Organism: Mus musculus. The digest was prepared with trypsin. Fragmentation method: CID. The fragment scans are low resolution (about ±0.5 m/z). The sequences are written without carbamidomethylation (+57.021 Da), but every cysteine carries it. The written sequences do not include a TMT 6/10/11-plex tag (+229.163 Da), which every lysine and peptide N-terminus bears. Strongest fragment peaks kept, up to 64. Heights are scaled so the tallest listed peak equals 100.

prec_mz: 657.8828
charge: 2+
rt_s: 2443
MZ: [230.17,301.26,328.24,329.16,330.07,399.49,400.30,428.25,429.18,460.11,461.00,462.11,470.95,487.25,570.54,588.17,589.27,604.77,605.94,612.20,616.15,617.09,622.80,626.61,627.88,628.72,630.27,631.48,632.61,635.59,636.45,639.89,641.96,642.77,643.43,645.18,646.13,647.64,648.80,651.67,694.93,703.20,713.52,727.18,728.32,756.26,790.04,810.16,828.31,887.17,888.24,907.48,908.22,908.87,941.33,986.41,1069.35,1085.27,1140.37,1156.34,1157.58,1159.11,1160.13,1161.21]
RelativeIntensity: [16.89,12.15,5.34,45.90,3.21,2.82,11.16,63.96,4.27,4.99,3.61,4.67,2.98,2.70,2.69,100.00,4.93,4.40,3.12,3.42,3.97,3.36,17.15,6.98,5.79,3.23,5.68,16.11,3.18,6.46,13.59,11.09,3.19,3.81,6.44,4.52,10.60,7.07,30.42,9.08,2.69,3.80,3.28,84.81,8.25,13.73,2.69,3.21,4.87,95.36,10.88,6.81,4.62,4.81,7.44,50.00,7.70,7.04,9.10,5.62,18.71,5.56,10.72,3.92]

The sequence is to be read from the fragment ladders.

The precursor, m/z 657.8828 with charge state 2+, has neutral mass 1313.751 Da.

y series, reading in from the C-terminus, initial value water plus a proton (19.018):
y(n) 487.25: +468.23 = a stretch that the mass alone does not identify
y(n) 588.17: +100.92 = T
y(n) 703.20: +115.03 = D
y(n) 887.17: +183.97 = perhaps A + L/I, or P + S (order unknown)
y(n) 986.41: +99.24 = V
Last y ion to MH+: 328.35 = V with the terminal +229.16

Start at 1.007 (a proton) and follow the b series from the N-terminus:
b1 329.16: +328.15 = V with the terminal +229.16
b2 428.25: +99.09 = V
b4 612.20: +183.95 = perhaps A + L/I, or P + S (order unknown)
b5 727.18: +114.98 = D
b6 828.31: +101.13 = T
b7 941.33: +113.02 = L/I
b8 1069.35: +128.02 = Q
b9 1140.37: +71.02 = A
Final b -> MH+ less water: 156.38 = R

From these steps alone: VV[gap 183.95]DTLQAR. Any L could be I.

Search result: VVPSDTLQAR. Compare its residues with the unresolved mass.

183.95: PS, 184.085 by calculation
The peptide's calculated mass is 1313.751 Da.

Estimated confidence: 99%
Fragment assignments: 301.26 is a(1) | 329.16 is b(1) | 400.30 is a(2) | 428.25 is b(2) | 429.18 is b(2) M+1 | 487.25 is y(4) | 588.17 is y(5) | 589.27 is y(5) M+1 | 612.20 is b(4) | 648.80 is precursor-H2O²⁺ | 703.20 is y(6) | 727.18 is b(5) | 728.32 is b(5) M+1 | 810.16 is b(6)-H2O | 828.31 is b(6) | 887.17 is y(8) | 888.24 is y(8) M+1 | 941.33 is b(7) | 986.41 is y(9) | 1069.35 is b(8) | 1140.37 is b(9)